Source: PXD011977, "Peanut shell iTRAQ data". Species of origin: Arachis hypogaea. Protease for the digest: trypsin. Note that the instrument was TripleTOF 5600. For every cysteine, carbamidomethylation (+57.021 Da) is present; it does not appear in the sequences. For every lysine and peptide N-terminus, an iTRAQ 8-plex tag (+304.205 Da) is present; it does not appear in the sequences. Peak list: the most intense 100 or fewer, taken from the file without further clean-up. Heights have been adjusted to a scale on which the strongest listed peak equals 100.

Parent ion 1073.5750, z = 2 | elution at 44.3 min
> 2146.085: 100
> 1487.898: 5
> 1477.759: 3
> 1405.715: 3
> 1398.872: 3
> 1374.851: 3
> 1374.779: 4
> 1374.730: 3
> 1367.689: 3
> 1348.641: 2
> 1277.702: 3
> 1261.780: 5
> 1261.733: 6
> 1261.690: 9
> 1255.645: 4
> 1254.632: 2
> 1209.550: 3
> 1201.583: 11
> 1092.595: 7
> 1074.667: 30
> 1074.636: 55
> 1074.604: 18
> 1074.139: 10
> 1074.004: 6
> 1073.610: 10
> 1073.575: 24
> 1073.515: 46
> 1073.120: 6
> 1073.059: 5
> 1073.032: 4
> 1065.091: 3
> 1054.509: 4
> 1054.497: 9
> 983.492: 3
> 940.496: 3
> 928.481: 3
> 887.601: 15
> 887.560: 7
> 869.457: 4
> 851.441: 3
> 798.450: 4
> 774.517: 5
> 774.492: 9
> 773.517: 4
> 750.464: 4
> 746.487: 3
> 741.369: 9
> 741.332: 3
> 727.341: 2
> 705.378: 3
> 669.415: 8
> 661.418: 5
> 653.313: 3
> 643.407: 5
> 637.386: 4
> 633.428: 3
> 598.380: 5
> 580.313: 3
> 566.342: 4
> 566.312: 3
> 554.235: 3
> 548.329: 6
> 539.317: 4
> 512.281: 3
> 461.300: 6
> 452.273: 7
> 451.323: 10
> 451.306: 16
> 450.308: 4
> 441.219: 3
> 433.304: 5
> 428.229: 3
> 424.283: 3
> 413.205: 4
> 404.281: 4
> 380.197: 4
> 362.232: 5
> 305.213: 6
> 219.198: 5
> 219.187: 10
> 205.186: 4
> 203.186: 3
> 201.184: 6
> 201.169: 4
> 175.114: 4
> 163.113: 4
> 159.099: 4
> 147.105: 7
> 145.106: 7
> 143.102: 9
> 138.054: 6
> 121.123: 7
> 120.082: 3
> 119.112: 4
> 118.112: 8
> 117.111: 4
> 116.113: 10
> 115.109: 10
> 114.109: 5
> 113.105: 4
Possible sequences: {"FSSDQNAFFEAFK": "99%"}
PTMs: only the fixed ones
Formula: C86[13C]14H144N22[15N]2O28
Precursor error: +16.9 ppm
Explained intensity: 32%
Backbone bonds with an ion: 11 of 12
Source protein: peroxidase (Ahy_A04g020868, A0A445DIV1)
Species: Arachis hypogaea
Fragment assignments:
* 451.323 = y1
* 598.380 = y2
* 669.415 = y3
* 798.450 = y4
* 1092.595 = y6
* 1277.702 = y8
* 1405.715 = y9
* 452.273 = b1
* 539.317 = b2
* 741.369 = b4
* 983.492 = b6
* 1054.509 = b7
* 1201.583 = b8
* 1348.641 = b9
* 433.304 = y1-H2O
* 424.283 = a1
* 2146.085 = parent
* 305.213 = tag ion
* 113.105 = reporter
* 114.109 = reporter
* 115.109 = reporter
* 116.113 = reporter
* 117.111 = reporter
* 118.112 = reporter
* 119.112 = reporter